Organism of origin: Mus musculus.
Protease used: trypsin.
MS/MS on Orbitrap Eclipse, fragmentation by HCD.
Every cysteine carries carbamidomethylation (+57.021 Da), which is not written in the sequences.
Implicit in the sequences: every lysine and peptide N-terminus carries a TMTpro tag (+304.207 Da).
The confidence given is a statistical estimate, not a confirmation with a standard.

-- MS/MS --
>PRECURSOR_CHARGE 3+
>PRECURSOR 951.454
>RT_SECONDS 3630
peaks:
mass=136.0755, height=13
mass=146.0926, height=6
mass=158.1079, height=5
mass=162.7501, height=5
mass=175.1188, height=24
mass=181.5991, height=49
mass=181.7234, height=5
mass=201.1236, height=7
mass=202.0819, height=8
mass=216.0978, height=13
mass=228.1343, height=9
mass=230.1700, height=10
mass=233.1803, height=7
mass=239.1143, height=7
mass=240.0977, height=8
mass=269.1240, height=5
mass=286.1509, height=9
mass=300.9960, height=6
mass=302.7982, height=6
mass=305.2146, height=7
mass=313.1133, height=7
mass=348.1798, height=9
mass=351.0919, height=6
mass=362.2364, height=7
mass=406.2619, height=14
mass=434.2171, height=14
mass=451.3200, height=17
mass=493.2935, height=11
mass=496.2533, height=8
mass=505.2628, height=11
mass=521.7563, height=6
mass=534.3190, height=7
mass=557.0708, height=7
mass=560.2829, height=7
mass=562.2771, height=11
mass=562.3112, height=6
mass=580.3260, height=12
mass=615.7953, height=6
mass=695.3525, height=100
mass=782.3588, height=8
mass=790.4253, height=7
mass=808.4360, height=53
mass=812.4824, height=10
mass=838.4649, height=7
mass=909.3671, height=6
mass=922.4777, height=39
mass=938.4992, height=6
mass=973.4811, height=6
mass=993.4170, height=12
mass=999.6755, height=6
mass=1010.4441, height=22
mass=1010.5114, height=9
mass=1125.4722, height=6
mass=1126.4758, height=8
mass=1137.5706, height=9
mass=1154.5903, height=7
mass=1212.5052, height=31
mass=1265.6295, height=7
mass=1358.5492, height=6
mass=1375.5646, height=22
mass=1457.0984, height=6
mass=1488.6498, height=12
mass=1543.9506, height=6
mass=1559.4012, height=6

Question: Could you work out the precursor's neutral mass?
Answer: 2851.340 Da. Working: subtract the proton mass 1.00728 from the m/z, then multiply by 3.

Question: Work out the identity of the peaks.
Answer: {"y1 +R": 175.1188, "y3 +MQ": 434.2171, "y4 +Q": 562.2771, "y6 +GY": 782.3588, "y8 +NN": 1010.4441, "y9 +D": 1125.4722, "y10 +S": 1212.5052, "y11 +Y": 1375.5646, "y12 +L": 1488.6498, "b1 +T": 406.2619, "b2 +S": 493.2935, "b3 +S": 580.3260, "b4 +D": 695.3525, "b5 +L": 808.4360, "b6 +N": 922.4777, "b8 +SQ": 1137.5706, "b9 +Q": 1265.6295, "y2-NH3": 286.1509, "y8-NH3": 993.4170, "y11-NH3": 1358.5492, "b3-H2O": 562.3112, "b5-H2O": 790.4253, "internal-NS": 202.0819, "internal-SQ": 216.0978, "internal-LN": 228.1343, "imm(Y)": 136.0755, "cleaved tag": 305.2146, "y9 M+1": 1126.4758}

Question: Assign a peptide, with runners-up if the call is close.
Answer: TSSDLNSQQVLYSDNNGYQMQR
ID confidence: 99%

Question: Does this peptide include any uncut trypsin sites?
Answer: It has none.